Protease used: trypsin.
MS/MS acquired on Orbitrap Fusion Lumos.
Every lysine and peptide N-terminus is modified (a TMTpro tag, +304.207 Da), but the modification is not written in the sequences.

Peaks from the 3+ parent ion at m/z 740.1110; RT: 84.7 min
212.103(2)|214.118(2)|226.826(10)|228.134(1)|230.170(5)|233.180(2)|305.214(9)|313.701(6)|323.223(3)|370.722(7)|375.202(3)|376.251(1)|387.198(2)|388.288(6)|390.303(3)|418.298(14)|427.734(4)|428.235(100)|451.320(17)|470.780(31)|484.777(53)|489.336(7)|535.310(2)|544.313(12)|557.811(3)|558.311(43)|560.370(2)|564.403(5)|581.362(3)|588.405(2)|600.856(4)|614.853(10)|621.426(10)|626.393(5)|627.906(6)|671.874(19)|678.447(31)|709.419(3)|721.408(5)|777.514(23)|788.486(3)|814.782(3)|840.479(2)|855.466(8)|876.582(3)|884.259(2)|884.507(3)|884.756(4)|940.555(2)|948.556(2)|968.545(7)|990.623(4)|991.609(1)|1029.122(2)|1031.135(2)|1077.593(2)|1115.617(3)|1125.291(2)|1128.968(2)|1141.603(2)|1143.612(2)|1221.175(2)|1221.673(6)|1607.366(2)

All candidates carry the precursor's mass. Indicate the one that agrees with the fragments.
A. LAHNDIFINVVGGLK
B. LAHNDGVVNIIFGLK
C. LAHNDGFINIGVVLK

Which one? A, LAHNDIFINVVGGLK. Counting the matched b and y ions gives 22 for A, 11 for B and 10 for C.

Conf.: near certain
Fragment matches: 214.118 = internal NV; 228.134 = internal IN; 305.214 = intact tag; 313.701 = b3++; 370.722 = b4++; 375.202 = internal FIN; 390.303 = a1; 418.298 = b1; 428.235 = b5++; 451.320 = y1; 484.777 = b6++; 489.336 = b2; 558.311 = b7++; 564.403 = y2; 614.853 = b8++; 621.426 = y3; 626.393 = b3; 671.874 = b9++; 678.447 = y4; 721.408 = b10++; 777.514 = y5; 855.466 = b5; 876.582 = y6; 884.507 = b14++; 940.555 = a6; 968.545 = b6; 990.623 = y7; 1115.617 = b7